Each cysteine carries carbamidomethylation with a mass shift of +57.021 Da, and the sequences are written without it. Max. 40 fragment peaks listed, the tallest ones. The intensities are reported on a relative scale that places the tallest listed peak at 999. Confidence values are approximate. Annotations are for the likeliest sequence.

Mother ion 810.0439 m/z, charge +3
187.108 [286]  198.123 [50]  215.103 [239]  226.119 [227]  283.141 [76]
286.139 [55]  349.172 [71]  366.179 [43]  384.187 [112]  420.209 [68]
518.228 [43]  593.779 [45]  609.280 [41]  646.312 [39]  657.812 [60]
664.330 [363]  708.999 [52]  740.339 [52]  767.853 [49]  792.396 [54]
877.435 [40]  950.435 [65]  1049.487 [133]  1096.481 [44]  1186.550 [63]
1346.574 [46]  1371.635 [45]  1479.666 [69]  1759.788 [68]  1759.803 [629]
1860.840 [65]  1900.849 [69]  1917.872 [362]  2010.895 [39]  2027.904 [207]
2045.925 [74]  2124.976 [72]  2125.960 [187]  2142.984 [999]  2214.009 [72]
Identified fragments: 349.17: y3 +SDK; 420.21: y4 +A; 664.33: y6 +PF; 877.44: y8 +NV; 1049.49: y10 +GD; 1186.55: y11 +H; 593.78: y11^2; 657.81: y12^2 +Q; 1371.64: y13 +G; 767.85: y14^2 +Y; 1759.80: y16 +PQ; 1860.84: y17 +T; 1917.87: y18 +G; 2045.93: y19 +Q; 2142.98: y20 +P; 2214.01: y21 +A; 215.10: b2 +DV; 286.14: b3 +A; 646.31: y6-H2O; 1900.85: y18-NH3; 950.44: y18-H2O^2; 2027.90: y19-H2O; 2124.98: y20-H2O; 2125.96: y20-NH3; 187.11: a2; 198.12: internal-PQ-CO; 226.12: internal-PQ; 283.14: internal-PQG; 384.19: internal-PQGT; 518.23: internal-PFASD
Peptide call: DVAPQGTPQYGQHGDNVPFASDK
Reliability: secure
Error: +0.3 ppm
Matched intensity: 91%
Cleavages seen: 15 of 22
Protein: Calcium-transporting ATPase (SMACR_08979, A0A8S8ZCD4)
Stretches of unproven order: D1-V2, P8-Q9, G14-D15, N16-V17, P18-F19, S21-K23

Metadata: Sample source (organism): Sordaria macrospora. Experimental condition: material: mycelium; medium: biomalt maize medium (BMM), liquid; time: 3 days growth; extract: anti-TagRFP-T pulldown, in-gel tryptic digest. The peptides result from digestion with trypsin. The experiment used Q Exactive HF as its mass spectrometer. Fragment m/z values are singly charged equivalents where a charge could be assigned, and as recorded otherwise.